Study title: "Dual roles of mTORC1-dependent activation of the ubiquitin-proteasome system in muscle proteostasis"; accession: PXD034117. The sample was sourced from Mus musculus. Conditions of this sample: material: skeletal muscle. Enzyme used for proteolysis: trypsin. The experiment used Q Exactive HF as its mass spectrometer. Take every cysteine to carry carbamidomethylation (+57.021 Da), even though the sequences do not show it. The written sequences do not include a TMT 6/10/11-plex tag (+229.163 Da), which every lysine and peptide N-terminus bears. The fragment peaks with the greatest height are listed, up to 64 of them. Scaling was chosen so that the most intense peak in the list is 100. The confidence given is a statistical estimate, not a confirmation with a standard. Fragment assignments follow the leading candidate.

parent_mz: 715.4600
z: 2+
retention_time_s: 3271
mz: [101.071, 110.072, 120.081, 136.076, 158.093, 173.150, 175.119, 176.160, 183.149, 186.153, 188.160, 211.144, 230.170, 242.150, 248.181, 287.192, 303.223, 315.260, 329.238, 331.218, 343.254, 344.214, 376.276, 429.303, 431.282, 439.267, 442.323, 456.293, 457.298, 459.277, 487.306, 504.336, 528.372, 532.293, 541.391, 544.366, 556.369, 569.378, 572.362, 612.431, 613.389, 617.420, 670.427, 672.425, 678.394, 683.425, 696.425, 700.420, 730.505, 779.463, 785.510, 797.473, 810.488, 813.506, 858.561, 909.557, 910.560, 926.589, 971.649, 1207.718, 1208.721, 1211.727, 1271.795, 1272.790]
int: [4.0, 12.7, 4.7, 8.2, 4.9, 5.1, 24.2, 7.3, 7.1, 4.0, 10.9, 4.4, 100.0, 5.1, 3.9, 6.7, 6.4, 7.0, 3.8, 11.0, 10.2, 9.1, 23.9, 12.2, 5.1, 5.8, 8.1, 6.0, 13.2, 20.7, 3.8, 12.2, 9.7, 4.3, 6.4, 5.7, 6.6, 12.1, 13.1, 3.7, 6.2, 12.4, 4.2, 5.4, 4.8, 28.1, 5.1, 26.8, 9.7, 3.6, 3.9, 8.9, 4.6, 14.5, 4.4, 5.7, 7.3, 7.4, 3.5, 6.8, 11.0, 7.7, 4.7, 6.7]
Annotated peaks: 101.07 Q immonium, 230.17 tag ion, 303.22 a1, 331.22 b1, 376.28 y1, 431.28 a2, 459.28 b2, 487.31 y2-NH3, 504.34 y2, 544.37 a3, 572.36 b3, 617.42 y3, 672.43 a4, 700.42 b4, 730.51 y4, 785.51 a5, 813.51 b5, 858.56 y5, 909.56 b6-NH3, 926.59 b6, 971.65 y6
Possible sequences: {"TQLQLLQK": "99%"}
PTMs: only the fixed ones
Monoisotopic mass: 1428.9070 Da
Mass error: -1.1 ppm
Explained intensity: 47%
Cleavages seen: 7 of 7
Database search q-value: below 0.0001
Protein: Golgin subfamily A member 3 (Golga3, P55937)
Protein's organism: Mus musculus
Order taken from the database: none